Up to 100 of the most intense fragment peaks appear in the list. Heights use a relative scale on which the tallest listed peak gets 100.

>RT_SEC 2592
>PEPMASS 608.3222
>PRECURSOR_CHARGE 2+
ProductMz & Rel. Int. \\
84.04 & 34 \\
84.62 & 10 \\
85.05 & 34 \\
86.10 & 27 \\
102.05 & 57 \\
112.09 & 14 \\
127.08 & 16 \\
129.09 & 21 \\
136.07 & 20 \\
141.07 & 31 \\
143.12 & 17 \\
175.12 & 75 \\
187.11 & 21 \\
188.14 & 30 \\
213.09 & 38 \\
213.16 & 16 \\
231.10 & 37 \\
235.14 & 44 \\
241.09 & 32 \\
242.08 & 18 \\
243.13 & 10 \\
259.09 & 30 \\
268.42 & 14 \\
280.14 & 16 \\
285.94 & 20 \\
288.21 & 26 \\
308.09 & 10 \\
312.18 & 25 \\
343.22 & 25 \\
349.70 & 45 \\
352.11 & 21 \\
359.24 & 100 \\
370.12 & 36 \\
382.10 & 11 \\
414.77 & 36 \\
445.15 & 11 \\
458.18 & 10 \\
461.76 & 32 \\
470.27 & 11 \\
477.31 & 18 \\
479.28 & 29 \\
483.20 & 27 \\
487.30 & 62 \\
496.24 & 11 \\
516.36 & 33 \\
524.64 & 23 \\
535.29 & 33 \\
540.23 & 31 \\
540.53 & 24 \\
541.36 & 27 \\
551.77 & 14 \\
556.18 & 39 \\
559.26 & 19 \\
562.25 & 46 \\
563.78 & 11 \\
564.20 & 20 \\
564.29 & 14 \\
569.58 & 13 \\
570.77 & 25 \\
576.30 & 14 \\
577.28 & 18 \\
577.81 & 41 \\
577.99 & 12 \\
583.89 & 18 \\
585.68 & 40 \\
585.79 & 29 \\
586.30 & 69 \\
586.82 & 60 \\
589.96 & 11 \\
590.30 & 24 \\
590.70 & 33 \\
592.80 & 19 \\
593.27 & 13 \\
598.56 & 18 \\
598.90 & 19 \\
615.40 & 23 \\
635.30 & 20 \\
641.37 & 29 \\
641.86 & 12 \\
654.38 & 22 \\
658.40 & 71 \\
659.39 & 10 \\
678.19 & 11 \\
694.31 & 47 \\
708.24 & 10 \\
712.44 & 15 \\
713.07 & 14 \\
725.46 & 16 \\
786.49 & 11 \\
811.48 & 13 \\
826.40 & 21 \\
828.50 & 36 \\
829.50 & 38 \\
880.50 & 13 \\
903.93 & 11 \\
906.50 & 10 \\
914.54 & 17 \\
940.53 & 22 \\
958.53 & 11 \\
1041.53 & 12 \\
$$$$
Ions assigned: 175.12 y1 +R; 288.21 y2 +L; 359.24 y3 +A; 487.30 y4 +Q; 658.40 y5 +K(+43.01); 828.50 y7 +GL; 479.28 y8++ +E; 445.15 b4; 1041.53 b9; 470.27 y4-NH3; 641.37 y5-NH3; 811.48 y7-NH3; 940.53 y8-NH3; 535.29 y9-NH3++; 370.12 b3-H2O; 540.23 b5-H2O; 102.05 a1; 231.10 a2; 86.10 imm(L/I); 112.09 imm(R-NH3); 829.50 y7 isotope
Possible identities: {"EEEGLK(+43.01)QALR": "probable"}
Elemental formula: C50H86N16O19 | Calculated monoisotopic mass: 1214.6255 Da | Matched intensity: 30% | Protein match: succinate dehydrogenase (sdhA, I3R8D5) | Position in protein: 502-511 | Precursor neutral mass: 1214.630 Da

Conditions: The sample was sourced from Haloferax mediterranei ATCC 33500. Recorded for this sample: strain: R-4 (ATCC 33500); material: membrane fraction (detergent micelles); genotype: wild type; treatment: anaerobic with 50 mM nitrate (denitrifying); time: 6 days anaerobic incubation; medium: 20% salt water with 0.5% yeast extract; extract: Triton X-100 solubilised membrane proteins; method: reversed-phase peptide LC, positive ESI QTOF, Auto MS/MS. Digestion: trypsin. MS/MS fragmentation: CID.